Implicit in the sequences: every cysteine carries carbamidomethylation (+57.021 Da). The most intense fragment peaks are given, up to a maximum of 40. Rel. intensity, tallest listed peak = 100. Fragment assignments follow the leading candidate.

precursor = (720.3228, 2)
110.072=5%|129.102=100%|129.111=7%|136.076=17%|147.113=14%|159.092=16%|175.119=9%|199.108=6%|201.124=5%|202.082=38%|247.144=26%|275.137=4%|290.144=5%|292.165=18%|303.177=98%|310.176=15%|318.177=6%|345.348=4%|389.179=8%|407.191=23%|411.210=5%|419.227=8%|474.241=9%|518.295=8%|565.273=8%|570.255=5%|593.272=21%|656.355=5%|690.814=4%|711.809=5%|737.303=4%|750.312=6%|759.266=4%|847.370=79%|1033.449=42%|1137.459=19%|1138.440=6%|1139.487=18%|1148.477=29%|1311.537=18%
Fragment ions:
175.119	y1 +R
303.177	y2 +Q
750.312	y6
847.370	y7 +P
1033.449	y8 +W
1148.477	y9 +D
1311.537	y10 +Y
292.165	b2 +KY
407.191	b3 +D
593.272	b4 +W
1137.459	b9
275.137	b2-NH3
389.179	b3-H2O
565.273	a4
711.809	precursor-NH3++
136.076	imm. Y
159.092	imm. W
Suggested sequence: KYDWPATCDQR [0.99]
Calculated mass: 1438.6299 Da | Intensity explained: 58% | Protein: Glycosyl hydrolase family 13 catalytic domain-containing protein (TRIADDRAFT_52838, B3RKN9) | Position in protein: 76-86 | Residues whose order the peaks leave open: A6-D9

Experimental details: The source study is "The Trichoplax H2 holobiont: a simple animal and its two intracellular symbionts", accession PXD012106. The sample is from Trichoplax sp. H2. Experimental condition: material: whole animals. The proteins had been digested by trypsin. Tandem mass spectra were obtained on Q Exactive by means of HCD fragmentation.